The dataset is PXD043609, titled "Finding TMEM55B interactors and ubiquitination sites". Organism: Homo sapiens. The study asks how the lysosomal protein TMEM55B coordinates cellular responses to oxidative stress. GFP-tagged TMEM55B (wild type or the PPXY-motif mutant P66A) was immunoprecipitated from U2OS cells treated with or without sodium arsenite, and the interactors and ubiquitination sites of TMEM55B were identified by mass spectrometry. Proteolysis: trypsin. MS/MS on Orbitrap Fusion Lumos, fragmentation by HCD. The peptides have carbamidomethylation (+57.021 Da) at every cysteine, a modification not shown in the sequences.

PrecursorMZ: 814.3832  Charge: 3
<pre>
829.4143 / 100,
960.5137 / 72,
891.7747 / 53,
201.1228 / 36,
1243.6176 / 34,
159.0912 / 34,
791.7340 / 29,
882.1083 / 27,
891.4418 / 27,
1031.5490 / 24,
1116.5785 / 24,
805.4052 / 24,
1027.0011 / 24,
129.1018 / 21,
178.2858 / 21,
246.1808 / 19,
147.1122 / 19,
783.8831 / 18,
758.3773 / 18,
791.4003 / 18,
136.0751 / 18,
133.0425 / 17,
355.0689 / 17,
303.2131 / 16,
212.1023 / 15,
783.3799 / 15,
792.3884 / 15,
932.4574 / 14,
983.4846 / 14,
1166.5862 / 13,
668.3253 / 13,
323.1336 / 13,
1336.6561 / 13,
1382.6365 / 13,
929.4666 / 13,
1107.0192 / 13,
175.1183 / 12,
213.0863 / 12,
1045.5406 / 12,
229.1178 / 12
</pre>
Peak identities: 147.1122 is y1 +K, 983.4846 is y18++, 1027.0011 is y19++ +S, 1107.0192 is y20++ +C, 229.1178 is b2 +DL, 129.1018 is y1-H2O, 201.1228 is a2, 133.0425 is Imm-C(cam)
Match: DLCSTN[Deamidated]GGFGHLAIFNSCLQTK, probability 0.35; DLCSTNGGFGHLAIFN[Deamidated]SCLQTK, probability 0.05; another sequence or form, probability 0.60
Too few site-determining ions to place the modification firmly.
Precursor neutral mass: 2440.128 Da